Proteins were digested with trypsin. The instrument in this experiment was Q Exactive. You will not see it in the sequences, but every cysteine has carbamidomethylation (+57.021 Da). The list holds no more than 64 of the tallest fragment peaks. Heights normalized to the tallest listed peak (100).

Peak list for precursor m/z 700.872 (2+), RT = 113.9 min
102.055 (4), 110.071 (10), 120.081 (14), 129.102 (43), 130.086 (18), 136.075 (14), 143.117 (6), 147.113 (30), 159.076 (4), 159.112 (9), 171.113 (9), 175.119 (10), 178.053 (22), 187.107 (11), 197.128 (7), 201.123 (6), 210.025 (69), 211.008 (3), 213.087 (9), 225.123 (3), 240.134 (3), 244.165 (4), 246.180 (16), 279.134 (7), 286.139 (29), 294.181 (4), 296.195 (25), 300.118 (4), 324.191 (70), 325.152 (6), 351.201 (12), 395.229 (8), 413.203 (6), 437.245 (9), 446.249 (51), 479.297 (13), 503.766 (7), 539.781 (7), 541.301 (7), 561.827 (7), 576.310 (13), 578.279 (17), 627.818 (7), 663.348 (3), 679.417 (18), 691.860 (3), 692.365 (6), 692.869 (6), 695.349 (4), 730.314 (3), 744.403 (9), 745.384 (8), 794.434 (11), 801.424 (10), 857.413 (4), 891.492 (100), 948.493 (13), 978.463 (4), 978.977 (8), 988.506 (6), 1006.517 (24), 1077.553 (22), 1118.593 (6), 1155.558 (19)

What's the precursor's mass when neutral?
By the relation M = (m/z − 1.00728) × 2, M is 1399.729 Da.

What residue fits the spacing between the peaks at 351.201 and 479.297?
The difference is 128.096, which corresponds to lysine (K), residue mass 128.095.

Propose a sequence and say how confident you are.
[Gln->pyro-Glu]-QLVADPDSLKGFK
Assignment confidence: 99%

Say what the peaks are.
immonium F	120.081
y1-H2O	129.102
y1-NH3	130.086
internal VA-CO	143.117
y1	147.113
internal VA	171.113
a2	197.128
internal SL	201.123
internal DP	213.087
b2	225.123
internal VAD	286.139
y2	294.181
a3	296.195
internal PDS	300.118
b3	324.191
y3	351.201
b4	395.229
internal PDSL	413.203
y8-H2O^2	437.245
y8^2	446.249
y4	479.297
y9^2	503.766
internal PDSLK	541.301
b12^2	627.818
y6	679.417
precursor-NH3^2	692.365
precursor-NH3^2 isotope	692.869
y7	794.434
y8	891.492
y9-H2O	988.506
y9	1006.517
y10	1077.553

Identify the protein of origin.
dihydrolipoyllysine-residue acetyltransferase (Dlat, Q9VM14), residues 460 to 472 (other genes whose proteins hold it: 1).

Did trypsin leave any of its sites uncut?
The chain stayed uncut after K10, which makes 1.

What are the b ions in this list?
b2, b3, b4 and b12.